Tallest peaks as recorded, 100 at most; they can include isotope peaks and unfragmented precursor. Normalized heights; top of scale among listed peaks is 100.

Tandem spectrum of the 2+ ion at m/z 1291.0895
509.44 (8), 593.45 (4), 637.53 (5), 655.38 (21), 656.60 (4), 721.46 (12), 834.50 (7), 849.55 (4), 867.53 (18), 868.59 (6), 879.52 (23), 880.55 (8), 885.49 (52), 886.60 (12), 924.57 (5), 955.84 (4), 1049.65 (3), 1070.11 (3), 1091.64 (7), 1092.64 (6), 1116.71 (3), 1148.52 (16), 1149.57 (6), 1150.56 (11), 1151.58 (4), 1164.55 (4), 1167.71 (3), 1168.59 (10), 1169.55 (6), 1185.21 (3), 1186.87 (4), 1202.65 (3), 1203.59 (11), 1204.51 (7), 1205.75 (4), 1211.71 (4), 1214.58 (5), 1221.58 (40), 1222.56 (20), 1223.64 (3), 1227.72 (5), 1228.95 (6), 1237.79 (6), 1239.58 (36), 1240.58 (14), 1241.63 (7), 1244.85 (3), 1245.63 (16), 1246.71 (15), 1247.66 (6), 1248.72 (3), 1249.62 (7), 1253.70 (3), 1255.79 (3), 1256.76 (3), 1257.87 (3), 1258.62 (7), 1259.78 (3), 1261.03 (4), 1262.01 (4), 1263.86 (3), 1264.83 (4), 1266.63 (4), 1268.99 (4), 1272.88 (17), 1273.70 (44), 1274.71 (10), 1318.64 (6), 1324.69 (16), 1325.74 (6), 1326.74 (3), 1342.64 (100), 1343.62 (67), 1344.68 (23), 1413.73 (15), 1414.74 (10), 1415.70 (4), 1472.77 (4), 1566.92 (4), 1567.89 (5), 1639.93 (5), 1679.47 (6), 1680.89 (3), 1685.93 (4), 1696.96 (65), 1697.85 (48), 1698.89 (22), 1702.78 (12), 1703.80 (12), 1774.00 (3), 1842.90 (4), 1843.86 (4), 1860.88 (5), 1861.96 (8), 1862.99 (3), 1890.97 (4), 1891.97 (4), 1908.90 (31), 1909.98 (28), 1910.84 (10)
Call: PGTSTAGTPDGPEAPPGPDASPDASFGK (high)
Modified residues: none | Elemental formula: C110H165N29O43 | Precursor mass error: +1.1 ppm | Explained intensity: 70% | Bond coverage: 11 of 27 | Measured neutral mass: 2580.164 Da | Stretches of unproven order: P1-T8, P9-D10, P12-E13, P18-D19, A20-S21, P22-D23, A24-K28
Matched peaks:
  509.44 y5
  721.46 y7
  879.52 y9
  1091.64 y11
  1148.52 y12
  1245.63 y13
  1342.64 y14
  1413.73 y15
  1639.93 y17
  1696.96 y18
  1908.90 y20
  885.49 b10
  1168.59 b13
  1239.58 b14
  1702.78 b19
  1860.88 b21
  1324.69 y14-H2O
  1890.97 y20-H2O
  655.38 b8-H2O
  867.53 b10-H2O
  924.57 b11-H2O
  1150.56 b13-H2O
  1221.58 b14-H2O
  1318.64 b15-H2O
  1472.77 b17-H2O
  1842.90 b21-H2O
  868.59 b10-H2O M+1
  880.55 y9 M+1
  886.60 b10 M+1
  1092.64 y11 M+1
  1149.57 y12 M+1
  1169.55 b13 M+1
  1222.56 b14-H2O M+1
  1240.58 b14 M+1
  1246.71 y13 M+1
  1343.62 y14 M+1
  1414.74 y15 M+1
  1697.85 y18 M+1
  1703.80 b19 M+1
  1843.86 b21-H2O M+1
  1861.96 b21 M+1
  1909.98 y20 M+1

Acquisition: The biological source of the sample is Mus musculus. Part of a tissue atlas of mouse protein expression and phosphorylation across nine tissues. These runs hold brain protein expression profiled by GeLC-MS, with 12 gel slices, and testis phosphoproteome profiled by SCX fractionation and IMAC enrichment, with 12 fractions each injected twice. Sample conditions: run type: fraction series; material: brain; extract: whole proteome, in-gel tryptic digest; fraction: 4. Protein cleavage by trypsin. Acquisition details: instrument LTQ Orbitrap, fragmentation CID. Low-resolution MS/MS; allow 0.5 m/z on fragment masses.